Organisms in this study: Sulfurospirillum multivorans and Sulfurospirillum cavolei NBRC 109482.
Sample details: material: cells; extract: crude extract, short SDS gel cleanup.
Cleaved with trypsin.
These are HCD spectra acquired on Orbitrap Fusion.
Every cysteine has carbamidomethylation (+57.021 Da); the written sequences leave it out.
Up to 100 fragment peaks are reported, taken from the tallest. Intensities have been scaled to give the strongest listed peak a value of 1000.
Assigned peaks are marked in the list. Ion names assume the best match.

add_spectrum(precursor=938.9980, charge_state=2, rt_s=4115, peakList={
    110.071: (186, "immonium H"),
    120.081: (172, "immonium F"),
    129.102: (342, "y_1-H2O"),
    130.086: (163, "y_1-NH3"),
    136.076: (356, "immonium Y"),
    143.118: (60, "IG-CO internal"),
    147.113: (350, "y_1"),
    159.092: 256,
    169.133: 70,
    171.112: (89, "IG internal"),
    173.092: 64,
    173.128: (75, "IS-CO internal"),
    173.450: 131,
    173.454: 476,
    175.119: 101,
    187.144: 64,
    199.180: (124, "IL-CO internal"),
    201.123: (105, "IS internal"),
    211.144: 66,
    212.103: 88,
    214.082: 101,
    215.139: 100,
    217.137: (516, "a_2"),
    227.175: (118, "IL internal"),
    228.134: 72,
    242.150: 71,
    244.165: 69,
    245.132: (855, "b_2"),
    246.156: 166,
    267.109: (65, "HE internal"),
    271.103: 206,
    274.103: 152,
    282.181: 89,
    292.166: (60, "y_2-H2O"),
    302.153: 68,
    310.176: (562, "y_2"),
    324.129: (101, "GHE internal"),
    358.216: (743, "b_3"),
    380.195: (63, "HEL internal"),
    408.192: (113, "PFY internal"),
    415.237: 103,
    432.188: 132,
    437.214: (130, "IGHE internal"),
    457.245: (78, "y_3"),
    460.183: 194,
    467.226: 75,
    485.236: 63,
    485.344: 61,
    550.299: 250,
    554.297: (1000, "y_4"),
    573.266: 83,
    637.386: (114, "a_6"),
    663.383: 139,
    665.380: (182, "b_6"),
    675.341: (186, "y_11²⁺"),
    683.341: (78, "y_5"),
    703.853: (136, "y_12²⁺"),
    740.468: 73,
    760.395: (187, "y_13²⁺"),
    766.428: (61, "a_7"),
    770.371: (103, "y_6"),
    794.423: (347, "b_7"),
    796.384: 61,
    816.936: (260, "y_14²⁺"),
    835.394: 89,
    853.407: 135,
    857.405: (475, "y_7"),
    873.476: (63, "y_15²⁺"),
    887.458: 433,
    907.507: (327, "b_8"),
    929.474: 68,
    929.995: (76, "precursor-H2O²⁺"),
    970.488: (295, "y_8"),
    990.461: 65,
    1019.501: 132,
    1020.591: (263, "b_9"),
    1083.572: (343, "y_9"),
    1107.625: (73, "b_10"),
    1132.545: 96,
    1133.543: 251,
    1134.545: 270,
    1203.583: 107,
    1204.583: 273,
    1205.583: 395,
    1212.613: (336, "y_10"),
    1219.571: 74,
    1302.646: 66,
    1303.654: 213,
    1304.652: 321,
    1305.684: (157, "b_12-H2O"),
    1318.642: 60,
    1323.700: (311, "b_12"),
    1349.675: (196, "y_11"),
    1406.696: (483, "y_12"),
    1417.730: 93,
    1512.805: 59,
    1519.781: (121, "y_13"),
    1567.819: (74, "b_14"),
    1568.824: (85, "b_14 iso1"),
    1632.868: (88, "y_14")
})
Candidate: MILIGHELISSEPFYK
Certainty: 99%
Modifications: none
Formula: C88H137N19O24S
Monoisotopic mass: 1875.9805 Da
Precursor error: +0.5 ppm
Explained intensity: 63%
Cleavages seen: 15 of 15
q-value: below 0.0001
Protein's organism: Sulfurospirillum multivorans
Measured neutral mass: 1875.981 Da
Likely interfering peptide: SADWIVANMPLGATSDAR/2 at m/z 937.96, with y_1 at 175.119 | y_2 at 246.156 | b_3 at 274.103 | b_4 at 460.183 | b_5 at 573.266 | y_9 at 887.458 | y_11 at 1132.545 | y_12 at 1203.583 | y_13 at 1302.646